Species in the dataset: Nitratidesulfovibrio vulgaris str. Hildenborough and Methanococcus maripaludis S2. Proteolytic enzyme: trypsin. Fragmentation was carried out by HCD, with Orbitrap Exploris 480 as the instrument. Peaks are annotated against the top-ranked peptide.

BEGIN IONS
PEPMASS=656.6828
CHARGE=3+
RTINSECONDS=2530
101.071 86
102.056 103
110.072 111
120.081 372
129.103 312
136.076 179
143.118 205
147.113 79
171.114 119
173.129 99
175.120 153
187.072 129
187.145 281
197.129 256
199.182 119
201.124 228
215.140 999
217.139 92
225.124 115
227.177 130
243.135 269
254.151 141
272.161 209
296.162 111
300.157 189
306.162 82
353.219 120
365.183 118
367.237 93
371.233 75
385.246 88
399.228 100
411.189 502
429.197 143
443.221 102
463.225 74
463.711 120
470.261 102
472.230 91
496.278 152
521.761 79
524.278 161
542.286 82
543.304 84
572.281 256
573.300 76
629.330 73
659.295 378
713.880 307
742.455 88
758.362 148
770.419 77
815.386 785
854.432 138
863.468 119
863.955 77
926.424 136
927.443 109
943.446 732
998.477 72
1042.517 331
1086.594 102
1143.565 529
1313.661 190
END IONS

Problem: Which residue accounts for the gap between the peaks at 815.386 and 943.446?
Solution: Taking the difference yields 128.060, in agreement with glutamine (Q), residue mass 128.059.

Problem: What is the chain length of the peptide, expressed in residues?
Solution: 18 amino acid residues.

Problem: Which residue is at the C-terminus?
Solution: R, arginine.

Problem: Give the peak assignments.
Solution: 215.140 (a2), 815.386 (y7), 943.446 (y8), 1143.565 (y10), 411.189 (b4-H2O), 659.295 (y5), 1042.517 (y9), 713.880 (y13^2), 243.135 (b2), 572.281 (y10^2), 201.124 (int(TV)), 272.161 (int(GIT)), 143.118 (int(LG-CO)), 1313.661 (y12), 300.157 (int(IAD)), 524.278 (b5-H2O), 175.120 (y1), 758.362 (y6), 429.197 (b4), 254.151 (int(GIT-H2O)), 926.424 (y8-NH3), 227.177 (int(IL)), 187.072 (int(AD)), 463.711 (y8-NH3^2), 171.114 (int(LG)), 863.468 (y16^2), 199.182 (int(IL-CO)), 225.124 (b2-H2O), 296.162 (b3-H2O), 110.072 (imm. H), 102.056 (a1), 443.221 (y3), 399.228 (int(DILG)), 173.129 (int(TV-CO)), 472.230 (y8^2), 385.246 (int(LGIT)), 101.071 (imm. Q), 306.162 (y2), 542.286 (b5), 521.761 (y9^2), 770.419 (y14^2), 371.233 (int(GITV)), 463.225 (y8-H2O^2)

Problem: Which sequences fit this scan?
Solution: EIADILGITVQGVSEHMR (confidence 99%)

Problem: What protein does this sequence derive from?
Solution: Conserved hypothetical archaeal protein (MMP1052, Q6LYD9, Methanococcus maripaludis), residues 26 to 43.